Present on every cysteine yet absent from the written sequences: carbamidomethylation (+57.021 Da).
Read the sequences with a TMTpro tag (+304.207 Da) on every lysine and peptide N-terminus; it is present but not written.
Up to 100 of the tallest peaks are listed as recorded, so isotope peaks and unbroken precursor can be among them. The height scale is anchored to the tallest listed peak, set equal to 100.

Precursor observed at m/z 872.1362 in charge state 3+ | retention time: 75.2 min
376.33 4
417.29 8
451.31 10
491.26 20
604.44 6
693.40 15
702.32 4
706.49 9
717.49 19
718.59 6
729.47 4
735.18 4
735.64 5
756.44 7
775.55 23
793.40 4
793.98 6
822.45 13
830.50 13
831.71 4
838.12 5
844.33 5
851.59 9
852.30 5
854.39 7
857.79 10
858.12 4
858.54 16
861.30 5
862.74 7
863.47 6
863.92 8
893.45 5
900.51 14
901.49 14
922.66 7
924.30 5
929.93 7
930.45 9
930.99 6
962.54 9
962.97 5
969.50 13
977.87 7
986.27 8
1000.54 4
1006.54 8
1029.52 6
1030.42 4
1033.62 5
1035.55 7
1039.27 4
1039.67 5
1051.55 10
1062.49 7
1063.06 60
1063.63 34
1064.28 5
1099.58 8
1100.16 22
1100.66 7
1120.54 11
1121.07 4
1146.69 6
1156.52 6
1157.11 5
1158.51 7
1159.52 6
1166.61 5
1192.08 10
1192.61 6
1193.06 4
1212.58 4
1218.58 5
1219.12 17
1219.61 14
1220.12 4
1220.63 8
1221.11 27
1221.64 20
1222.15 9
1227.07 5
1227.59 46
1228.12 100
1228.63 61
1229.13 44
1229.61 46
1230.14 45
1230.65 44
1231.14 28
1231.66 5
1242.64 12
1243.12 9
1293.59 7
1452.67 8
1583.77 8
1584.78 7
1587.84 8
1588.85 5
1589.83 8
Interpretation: ADLLLSTQPGREEGSPLELER
Confidence in the match: very likely, 90%
Molecular formula: C106[13C]7H189N29[15N]2O39; Calculated mass: 2613.3934 Da; Bond coverage: 12 of 20; Species: Homo sapiens; Precursor neutral mass: 2613.387 Da; Order not shown by the fragments: S6-Q8, P9-R11, G14-S15, P16-E18, L19-E20
What each peak is:
y3: 417.29
y6: 756.44
y8: 900.51
y9: 1029.52
y10: 1158.51
y19++: 1063.06
y20++: 1120.54
b1: 376.33
b2: 491.26
b3: 604.44
b4: 717.49
b5: 830.50
b8: 1146.69
b12++: 793.40
b13++: 857.79
b15++: 930.45
b18++: 1099.58
b20++: 1221.11
b16-H2O++: 969.50
b4 iso1: 718.59
y9 iso1: 1030.42
y10 iso1: 1159.52

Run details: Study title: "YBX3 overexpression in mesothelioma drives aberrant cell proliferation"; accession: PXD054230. Material from Homo sapiens was analysed. Recorded for this sample: material: cultured cells; mixed conditions: mesothelioma patient-derived cell lines 7T, 8T, 13T and healthy primary control cells. The digest was prepared with trypsin. Precursors were fragmented using CID; instrument: Orbitrap Fusion Lumos. Fragment masses are of low resolution, good to about 0.5 m/z.